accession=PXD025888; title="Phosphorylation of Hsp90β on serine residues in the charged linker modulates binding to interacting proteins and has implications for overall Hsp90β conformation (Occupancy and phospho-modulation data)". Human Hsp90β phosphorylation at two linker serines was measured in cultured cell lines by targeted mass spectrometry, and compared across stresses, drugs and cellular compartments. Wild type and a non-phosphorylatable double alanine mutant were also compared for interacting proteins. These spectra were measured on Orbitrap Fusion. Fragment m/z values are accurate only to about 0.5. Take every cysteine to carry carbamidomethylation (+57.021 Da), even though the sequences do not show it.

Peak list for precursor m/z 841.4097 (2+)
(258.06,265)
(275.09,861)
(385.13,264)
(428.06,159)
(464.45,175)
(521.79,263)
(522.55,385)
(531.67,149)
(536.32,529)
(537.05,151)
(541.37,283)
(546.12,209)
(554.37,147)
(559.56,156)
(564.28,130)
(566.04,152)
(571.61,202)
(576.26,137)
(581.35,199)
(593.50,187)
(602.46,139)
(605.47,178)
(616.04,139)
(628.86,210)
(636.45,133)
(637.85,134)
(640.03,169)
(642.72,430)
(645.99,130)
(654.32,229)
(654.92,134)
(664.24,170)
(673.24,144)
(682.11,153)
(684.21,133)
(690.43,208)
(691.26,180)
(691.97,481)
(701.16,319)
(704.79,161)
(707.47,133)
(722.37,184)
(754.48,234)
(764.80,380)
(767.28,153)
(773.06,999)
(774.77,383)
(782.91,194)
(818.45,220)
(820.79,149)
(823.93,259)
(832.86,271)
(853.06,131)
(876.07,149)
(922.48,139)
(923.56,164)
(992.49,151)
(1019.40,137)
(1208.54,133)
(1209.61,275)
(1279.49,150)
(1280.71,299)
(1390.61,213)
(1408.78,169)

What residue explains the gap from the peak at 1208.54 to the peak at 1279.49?
Observed 70.95, residue mass 71.04, matched to alanine (A).

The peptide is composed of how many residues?
Number of residues: 15.

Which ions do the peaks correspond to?
428.06  y(4)+
541.37  y(5)+ +I
754.48  y(7)+ +NV
992.49  y(9)+ +TH
1208.54  y(11)+ +SE
1279.49  y(12)+ +A
773.06  y(14)++ +HQ
275.09  b(2)+ +HH
690.43  b(6)+
764.80  b(14)++
385.13  b(3)-H2O+
673.24  b(6)-NH3+

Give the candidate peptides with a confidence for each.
{"HHQASETHNVIASDK(+8)": "99%"}